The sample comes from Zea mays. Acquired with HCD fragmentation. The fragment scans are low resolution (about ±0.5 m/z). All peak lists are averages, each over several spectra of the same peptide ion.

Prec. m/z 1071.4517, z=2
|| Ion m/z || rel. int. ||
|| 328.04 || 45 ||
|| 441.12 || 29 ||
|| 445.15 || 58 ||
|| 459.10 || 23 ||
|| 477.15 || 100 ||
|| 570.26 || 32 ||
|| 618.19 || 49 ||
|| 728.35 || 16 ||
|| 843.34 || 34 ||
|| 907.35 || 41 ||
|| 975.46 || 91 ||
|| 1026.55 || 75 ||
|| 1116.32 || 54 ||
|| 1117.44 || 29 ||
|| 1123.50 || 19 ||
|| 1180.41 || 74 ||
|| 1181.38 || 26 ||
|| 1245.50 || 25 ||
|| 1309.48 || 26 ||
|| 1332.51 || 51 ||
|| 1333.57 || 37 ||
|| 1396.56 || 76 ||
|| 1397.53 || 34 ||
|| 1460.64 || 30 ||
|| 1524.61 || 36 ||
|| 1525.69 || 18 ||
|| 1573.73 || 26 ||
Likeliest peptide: DM[Oxidation]EIIQSEGTDM[Oxidation]AEDNVGR (90%)
Modified residues: oxidation on M2 and oxidation on M12
Elemental formula: C83H136N24O38S2
Calculated monoisotopic mass: 2140.8889 Da
Matched intensity: 50%
Residues whose order the peaks leave open: D1-I5, T10-D11, M12-D15, N16-R19
Fragment ions:
* 445.15 = y4
* 477.15 = a4
* 618.19 = b5
* 728.35 = b6-H2O
* 907.35 = y8
* 1123.50 = y10
* 1180.41 = y11
* 1181.38 = y11 iso1
* 1309.48 = y12
* 1396.56 = y13
* 1397.53 = y13 iso1
* 1524.61 = y14
* 1525.69 = y14 iso1